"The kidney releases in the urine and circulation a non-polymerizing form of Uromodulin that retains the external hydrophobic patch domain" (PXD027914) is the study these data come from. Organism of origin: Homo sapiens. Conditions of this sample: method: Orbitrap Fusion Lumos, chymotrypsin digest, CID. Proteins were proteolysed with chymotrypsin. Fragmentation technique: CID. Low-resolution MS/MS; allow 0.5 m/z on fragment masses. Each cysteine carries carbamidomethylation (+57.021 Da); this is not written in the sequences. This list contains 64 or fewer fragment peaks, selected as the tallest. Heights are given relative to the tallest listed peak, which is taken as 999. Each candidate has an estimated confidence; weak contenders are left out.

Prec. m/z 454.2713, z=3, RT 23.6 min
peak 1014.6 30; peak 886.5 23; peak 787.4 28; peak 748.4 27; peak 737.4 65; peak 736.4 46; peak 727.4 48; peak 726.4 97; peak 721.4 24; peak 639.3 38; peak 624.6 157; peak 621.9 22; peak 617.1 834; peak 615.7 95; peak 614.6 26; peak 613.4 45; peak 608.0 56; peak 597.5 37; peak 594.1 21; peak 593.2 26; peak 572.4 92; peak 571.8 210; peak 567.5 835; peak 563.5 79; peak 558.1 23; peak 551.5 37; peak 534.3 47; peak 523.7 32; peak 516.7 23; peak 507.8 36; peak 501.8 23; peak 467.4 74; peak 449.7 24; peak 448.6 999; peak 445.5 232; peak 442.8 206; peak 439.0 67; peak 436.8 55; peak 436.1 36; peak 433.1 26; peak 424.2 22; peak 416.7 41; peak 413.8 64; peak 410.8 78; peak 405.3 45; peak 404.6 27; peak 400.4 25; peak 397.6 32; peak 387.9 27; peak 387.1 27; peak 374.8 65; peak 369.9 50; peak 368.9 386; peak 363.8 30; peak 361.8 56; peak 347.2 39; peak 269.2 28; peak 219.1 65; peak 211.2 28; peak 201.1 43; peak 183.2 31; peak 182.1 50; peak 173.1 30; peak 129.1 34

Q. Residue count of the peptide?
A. Residues: 12.

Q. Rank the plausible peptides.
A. KVSLGKCQLKSL
ID confidence: 0.99

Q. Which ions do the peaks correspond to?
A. 201.1 -> y2-H2O | 211.2 -> b2-NH3 | 219.1 -> y2 | 347.2 -> y3 | 374.8 -> y6^2 | 448.6 -> precursor-H2O^3 | 507.8 -> b9^2 | 567.5 -> y10^2 | 571.8 -> b10^2 | 613.4 -> b6 | 615.7 -> b11^2 | 617.1 -> y11^2 | 748.4 -> y6 | 1014.6 -> b9